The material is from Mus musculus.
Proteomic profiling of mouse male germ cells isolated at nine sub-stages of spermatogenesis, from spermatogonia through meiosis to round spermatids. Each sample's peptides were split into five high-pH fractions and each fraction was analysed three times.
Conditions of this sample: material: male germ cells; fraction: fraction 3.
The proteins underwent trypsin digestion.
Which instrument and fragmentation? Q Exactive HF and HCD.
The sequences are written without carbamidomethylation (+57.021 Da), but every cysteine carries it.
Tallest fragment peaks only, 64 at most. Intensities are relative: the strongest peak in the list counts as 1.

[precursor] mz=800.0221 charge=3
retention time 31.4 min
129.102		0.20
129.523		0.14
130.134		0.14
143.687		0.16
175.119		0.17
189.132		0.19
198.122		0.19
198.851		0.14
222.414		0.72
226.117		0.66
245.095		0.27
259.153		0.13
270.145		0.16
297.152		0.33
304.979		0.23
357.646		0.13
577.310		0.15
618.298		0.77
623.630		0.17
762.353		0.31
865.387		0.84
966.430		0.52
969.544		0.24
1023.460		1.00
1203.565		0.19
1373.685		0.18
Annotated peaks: y1 (189.13), y6 (618.30), y8 (762.35), y10 (966.43), y11 (1023.46), y18^2 (865.39), b3-H2O (270.15), int. PM[Oxidation] (245.10)
Matches:
1. ISSPM[Oxidation]HPSAEGQHGGFGSPGGMSR[Methyl] - doubtful
Observed mass: 2397.044 Da